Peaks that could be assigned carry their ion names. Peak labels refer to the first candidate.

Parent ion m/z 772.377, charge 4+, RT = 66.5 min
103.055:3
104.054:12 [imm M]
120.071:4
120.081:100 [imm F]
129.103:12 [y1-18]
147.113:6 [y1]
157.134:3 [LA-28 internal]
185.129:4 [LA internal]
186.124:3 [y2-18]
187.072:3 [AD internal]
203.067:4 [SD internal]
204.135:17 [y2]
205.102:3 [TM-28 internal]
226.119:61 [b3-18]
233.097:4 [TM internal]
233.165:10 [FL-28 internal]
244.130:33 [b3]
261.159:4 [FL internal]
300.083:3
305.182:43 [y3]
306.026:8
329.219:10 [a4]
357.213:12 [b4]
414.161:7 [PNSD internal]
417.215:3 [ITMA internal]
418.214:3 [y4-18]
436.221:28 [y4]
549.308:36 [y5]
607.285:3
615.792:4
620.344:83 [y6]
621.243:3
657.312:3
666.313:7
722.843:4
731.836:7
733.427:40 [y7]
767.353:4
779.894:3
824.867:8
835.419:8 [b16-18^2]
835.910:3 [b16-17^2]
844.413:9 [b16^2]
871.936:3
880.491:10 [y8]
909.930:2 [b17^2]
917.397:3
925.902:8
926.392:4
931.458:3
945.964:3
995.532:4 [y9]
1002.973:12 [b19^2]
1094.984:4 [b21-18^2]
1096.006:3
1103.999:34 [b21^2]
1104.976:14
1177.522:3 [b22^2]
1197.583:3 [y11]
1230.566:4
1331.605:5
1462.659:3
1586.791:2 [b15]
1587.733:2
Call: GSVLPNSDKKADC(cam)TITMADSDFLALMTGK
Reliability: 99%
Molecular formula: C130H216N34O46S3
Share of listed intensity explained: 84%
Cleavages seen: 16 of 28
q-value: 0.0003
Source protein: Sterol carrier protein 2 (SCP2, P22307)
Protein positions: 483-511
Measured neutral mass: 3085.479 Da
Residues whose order the peaks leave open: G1-V3, P5-I15

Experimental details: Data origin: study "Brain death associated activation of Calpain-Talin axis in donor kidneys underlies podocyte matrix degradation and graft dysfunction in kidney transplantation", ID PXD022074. Species: Homo sapiens. Recorded for this sample: run type: fraction series; material: kidney cortex biopsy, pooled; fraction: gel slice 23. Protease for the digest: trypsin. Source instrument: Q Exactive HF.